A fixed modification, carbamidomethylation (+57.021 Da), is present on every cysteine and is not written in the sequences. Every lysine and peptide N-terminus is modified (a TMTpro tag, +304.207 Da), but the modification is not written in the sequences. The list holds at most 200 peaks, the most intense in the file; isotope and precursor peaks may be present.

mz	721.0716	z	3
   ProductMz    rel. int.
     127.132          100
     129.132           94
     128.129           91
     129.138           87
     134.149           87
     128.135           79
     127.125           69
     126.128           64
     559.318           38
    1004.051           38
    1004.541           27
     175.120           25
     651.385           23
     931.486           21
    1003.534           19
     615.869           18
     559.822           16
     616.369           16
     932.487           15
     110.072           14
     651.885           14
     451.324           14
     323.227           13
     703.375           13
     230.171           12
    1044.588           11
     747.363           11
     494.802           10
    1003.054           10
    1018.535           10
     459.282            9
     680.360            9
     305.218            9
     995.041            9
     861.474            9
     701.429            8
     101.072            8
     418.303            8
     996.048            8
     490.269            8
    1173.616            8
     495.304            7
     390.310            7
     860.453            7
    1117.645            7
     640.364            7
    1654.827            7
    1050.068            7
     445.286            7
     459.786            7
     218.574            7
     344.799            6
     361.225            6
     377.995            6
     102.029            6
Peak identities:
175.120,y1
361.225,y3
490.269,y4
747.363,y6
860.453,y7
931.486,y8
1044.588,y9
1173.616,y10
459.282,b6²⁺
494.802,b7²⁺
1117.645,b8
559.318,b8²⁺
615.869,b9²⁺
651.385,b10²⁺
701.429,b4-NH3
101.072,Imm-Q
305.218,cleaved tag
126.128,reporter ion
127.125,reporter ion
127.132,reporter ion
128.129,reporter ion
128.135,reporter ion
129.132,reporter ion
129.138,reporter ion
134.149,reporter ion
459.786,b6²⁺ iso1
495.304,b7²⁺ iso1
559.822,b8²⁺ iso1
616.369,b9²⁺ iso1
651.885,b10²⁺ iso1
932.487,y8 iso1
Possible sequences:
#1 RLSGAQAELALQEESVR (99%)
Modified residues: only the fixed ones
Molecular formula: C85[13C]7H158N26[15N]2O31
Theoretical neutral mass: 2160.1823 Da
Error: +4.9 ppm
Intensity explained: 78%
Bond coverage: 9 of 16
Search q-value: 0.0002
Protein match: Rootletin (Crocc, Q8CJ40)
Protein positions: 1566-1582
Observed mass: 2160.193 Da
Order taken from the database: R1-Q6, Q12-E13, S15-V16

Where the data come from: organism=Mus musculus. Experimental condition: material: medial prefrontal cortex. The enzyme used for digestion was trypsin. Spectra from Orbitrap Fusion Lumos.